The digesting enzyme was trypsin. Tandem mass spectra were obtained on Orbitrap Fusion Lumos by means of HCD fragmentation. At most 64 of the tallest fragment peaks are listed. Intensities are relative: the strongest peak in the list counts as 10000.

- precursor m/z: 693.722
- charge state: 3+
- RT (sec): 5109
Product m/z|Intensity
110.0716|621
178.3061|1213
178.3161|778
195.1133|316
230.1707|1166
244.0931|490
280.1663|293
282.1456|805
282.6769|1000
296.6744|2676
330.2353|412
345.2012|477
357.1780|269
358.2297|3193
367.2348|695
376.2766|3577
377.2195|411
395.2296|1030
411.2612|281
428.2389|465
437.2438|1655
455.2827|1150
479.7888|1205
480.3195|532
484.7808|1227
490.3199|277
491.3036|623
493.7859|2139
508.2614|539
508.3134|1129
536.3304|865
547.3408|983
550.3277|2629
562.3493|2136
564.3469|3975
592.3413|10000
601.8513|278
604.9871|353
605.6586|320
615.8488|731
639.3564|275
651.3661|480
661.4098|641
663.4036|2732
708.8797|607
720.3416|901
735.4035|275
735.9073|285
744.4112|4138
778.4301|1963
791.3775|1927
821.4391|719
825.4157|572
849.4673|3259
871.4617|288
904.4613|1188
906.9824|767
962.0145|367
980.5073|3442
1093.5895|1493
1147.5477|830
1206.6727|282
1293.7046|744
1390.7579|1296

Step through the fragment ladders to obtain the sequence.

The precursor m/z of 693.722 at charge 3+ translates to a neutral mass of 2078.144 Da.

The y series goes from the C-terminus, and its starting value is water plus a proton (19.018):
y1 376.2766: +357.2588 = K(+229.16)
y3 663.4036: +287.1270 = a gap that could be M + R, or T + W
y4 778.4301: +115.0265 = D
y5 849.4673: +71.0372 = A
y6 980.5073: +131.0400 = M
y7 1093.5895: +113.0822 = L/I
y8 1206.6727: +113.0832 = L/I
y9 1293.7046: +87.0319 = S
y10 1390.7579: +97.0533 = P
Gap from the last y ion to MH+: 688.39 = unidentified residues

b ions, from the N-terminus, starting at a proton (1.007):
b? 358.2297: +357.2224 = a gap that could be Q, or A + G, after taking off the terminal +229.16
b? 455.2827: +97.0530 = P
b? 592.3413: +137.0586 = H

Between the cleavages of b 592.3413 and y 1390.7579, by the precursor mass: 97.06 = P

These steps get as far as <gap 357.2224>PHPPSLLMAD<gap 287.1270>K[+229.1629], leaving the gaps open. Each L may be isoleucine.

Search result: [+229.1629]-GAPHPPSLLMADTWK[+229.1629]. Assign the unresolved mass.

Gap 357.2224 -> [+229.1629]-GA (357.222)
Gap 287.1270 -> TW (287.127)
The whole peptide comes to 2078.139 Da, against 2078.144 measured.

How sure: very strong, 99%
Matched peaks:
592.3413	b4
744.4112	y11++
564.3469	a4
376.2766	y1
980.5073	y6
849.4673	y5
358.2297	b2
663.4036	y3
296.6744	b4++
550.3277	b9++
493.7859	b8++
778.4301	y4
437.2438	b7++
1093.5895	y7
1390.7579	y10
484.7808	b8-H2O++
230.1707	whole tag
455.2827	b3
508.3134	PPSLL internal
395.2296	PPSL internal
282.1456	PPS internal
1293.7046	y9
615.8488	b10++
110.0716	imm H
708.8797	b12++
651.3661	b11++
345.2012	b5++
428.2389	b7-H2O++
330.2353	a2
195.1133	PP internal
735.9073	y11-H2O++ isotope
1206.6727	y8
411.2612	PSLL internal
639.3564	PPSLLM internal
735.4035	y11-H2O++